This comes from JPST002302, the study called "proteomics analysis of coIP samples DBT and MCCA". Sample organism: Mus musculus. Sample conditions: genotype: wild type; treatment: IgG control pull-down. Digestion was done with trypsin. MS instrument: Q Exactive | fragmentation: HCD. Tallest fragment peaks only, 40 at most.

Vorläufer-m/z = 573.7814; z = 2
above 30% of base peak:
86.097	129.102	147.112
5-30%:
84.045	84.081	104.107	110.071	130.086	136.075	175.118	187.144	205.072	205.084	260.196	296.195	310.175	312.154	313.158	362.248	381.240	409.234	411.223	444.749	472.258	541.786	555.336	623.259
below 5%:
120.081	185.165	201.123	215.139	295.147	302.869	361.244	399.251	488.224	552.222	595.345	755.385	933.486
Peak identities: 147.11: y1 | 310.18: y2 | 411.22: y3 | 595.35: y5 | 444.75: y8++ | 552.22: b5 | 623.26: b6 | 129.10: y1-H2O | 130.09: y1-NH3 | 488.22: b5-CH4SO | 84.05: a1 | 541.79: p-CH4SO++ | 187.14: int IT-CO | 215.14: int IT | 84.08: immonium K-NH3 | 86.10: immonium L/I | 110.07: immonium H | 136.08: immonium Y
Ranked matches:
1) [Gln->pyro-Glu]-QM[Oxidation]HGVAITYK (firm, 99%)
Elemental formula: C51H79N13O15S | Precursor error: -5.0 ppm | From protein: Interferon-induced, double-stranded RNA-activated protein kinase (Eif2ak2, Q03963) | Species: Mus musculus | Measured neutral mass: 1145.548 Da | Residues whose order the peaks leave open: Q1-M2, H3-V5